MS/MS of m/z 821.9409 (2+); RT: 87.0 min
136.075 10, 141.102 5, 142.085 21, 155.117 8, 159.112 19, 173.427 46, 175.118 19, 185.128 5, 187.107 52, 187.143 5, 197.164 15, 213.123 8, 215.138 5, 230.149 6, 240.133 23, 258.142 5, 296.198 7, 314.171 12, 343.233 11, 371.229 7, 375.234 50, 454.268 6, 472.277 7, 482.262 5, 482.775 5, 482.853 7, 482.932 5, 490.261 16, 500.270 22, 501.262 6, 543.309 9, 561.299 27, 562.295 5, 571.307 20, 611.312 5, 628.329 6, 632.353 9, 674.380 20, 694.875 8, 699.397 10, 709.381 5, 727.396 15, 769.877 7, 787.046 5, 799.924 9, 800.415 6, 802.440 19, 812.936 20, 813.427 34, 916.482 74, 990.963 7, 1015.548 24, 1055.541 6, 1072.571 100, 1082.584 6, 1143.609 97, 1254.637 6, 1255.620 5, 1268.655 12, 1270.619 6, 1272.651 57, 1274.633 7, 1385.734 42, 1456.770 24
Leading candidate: K(cm)ALEAGVNQLADTVR
Confidence: 75%
Other contenders: something unlisted, 25%
Precursor neutral mass: 1641.867 Da
Fragment matches: 159.11 a1; 175.12 y1; 185.13 AL internal; 230.15 a2; 240.13 b2-H2O; 258.14 b2; 314.17 ALE internal; 343.23 a3; 371.23 b3; 375.23 y3; 472.28 a4; 482.26 b4-H2O; 490.26 y4; 500.27 b4; 543.31 a5; 561.30 y5; 571.31 b5; 628.33 b6; 674.38 y6; 699.40 a7; 709.38 b7-H2O; 727.40 b7; 802.44 y7; 812.94 parent-H2O++; 813.43 parent-NH3++; 916.48 y8; 1015.55 y9; 1055.54 y10-NH3; 1072.57 y10; 1082.58 b10; 1143.61 y11; 1254.64 y12-H2O; 1255.62 y12-NH3; 1268.66 b12; 1272.65 y12; 1385.73 y13; 1456.77 y14

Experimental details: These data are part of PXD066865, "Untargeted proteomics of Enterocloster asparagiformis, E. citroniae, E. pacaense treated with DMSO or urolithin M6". Recorded for this sample: material: cell lysate; treatment: vehicle (DMSO); time: 4 h. The peptides result from digestion with trypsin. The experiment used Orbitrap Fusion as its mass spectrometer.